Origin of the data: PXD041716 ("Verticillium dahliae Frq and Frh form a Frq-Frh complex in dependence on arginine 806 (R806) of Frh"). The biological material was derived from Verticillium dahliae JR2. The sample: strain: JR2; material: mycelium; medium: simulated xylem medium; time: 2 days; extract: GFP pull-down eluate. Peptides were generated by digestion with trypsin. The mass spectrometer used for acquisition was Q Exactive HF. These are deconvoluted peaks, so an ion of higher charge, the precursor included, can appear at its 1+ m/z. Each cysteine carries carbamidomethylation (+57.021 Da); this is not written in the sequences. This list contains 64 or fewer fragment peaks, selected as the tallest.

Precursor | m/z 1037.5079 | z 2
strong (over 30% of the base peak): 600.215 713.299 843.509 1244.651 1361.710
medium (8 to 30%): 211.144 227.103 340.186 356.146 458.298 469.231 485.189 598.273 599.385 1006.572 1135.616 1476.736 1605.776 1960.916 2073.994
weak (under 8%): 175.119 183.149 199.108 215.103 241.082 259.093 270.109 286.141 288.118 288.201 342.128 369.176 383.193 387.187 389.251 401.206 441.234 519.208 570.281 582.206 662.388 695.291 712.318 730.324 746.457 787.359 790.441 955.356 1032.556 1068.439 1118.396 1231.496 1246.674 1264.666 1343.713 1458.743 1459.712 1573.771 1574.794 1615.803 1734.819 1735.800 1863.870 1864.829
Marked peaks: y1 175.12, a2 183.15, int PE-CO 199.11, b2 211.14, int PE 227.10, int EE-H2O 241.08, int EE 259.09, y2 288.20, b3 340.19, int EDP 342.13, int PEE 356.15, y3 389.25, a4 441.23, b4 469.23, int PEEE 485.19, int PEEY 519.21, a5 570.28, b5 598.27, y5 599.39, int PEEED 600.22, b6-H2O 695.29, b6 713.30, y6 746.46, y7 843.51, y8 1006.57, b9 1068.44, y9 1135.62, b10 1231.50, y10 1264.67, y11-H2O 1343.71, y11 1361.71, y12-NH3 1459.71, y12 1476.74, y13 1605.78, y14 1734.82, y15 1863.87, y16 1960.92, p 2073.99
Best hit: LPEEEDPEEYPFPLTLR
ID confidence: 99%
Mods: none | Molecular formula: C95H140N20O32 | Mass error: +3.4 ppm | Explained intensity: 79% | Backbone bonds with an ion: 15 of 16 | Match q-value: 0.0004 | From protein: Glycogen [starch] synthase (VDGE_01389, A0A444RV26) | Location: 720-736 | Measured neutral mass: 2073.001 Da